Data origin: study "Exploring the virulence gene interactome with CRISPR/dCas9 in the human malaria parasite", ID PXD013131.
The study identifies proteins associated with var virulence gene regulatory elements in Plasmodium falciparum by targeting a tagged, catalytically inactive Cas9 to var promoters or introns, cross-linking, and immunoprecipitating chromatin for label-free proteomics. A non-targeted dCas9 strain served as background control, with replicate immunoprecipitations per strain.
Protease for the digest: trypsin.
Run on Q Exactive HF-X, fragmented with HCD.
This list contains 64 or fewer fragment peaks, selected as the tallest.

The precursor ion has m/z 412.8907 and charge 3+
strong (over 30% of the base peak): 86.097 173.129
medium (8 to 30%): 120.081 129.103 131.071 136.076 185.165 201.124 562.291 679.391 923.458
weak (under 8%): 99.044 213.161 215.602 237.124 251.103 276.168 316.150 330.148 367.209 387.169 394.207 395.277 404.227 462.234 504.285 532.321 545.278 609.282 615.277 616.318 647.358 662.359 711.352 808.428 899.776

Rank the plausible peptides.
ISLDEFKQTR
P(correct): 99%

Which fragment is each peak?
276.168: y2 | 404.227: y3 | 532.321: y4 | 679.391: y5 | 808.428: y6 | 923.458: y7 | 462.234: y7++ | 562.291: y9++ | 201.124: b2 | 662.359: y5-NH3 | 173.129: a2 | 316.150: internal-SLD | 86.097: Imm-L/I | 120.081: Imm-F

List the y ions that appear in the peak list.
y2, y3, y4, y5, y6, y7 and y9.

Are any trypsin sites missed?
1 missed: after K7.

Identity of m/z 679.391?
You are looking at y5 at m/z 679.391, which corresponds to the last 5 residues (FKQTR), charge 1+.

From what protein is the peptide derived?
Endoplasmic reticulum-resident calcium binding protein (ERC, Q8IIR7), residues 192 to 201.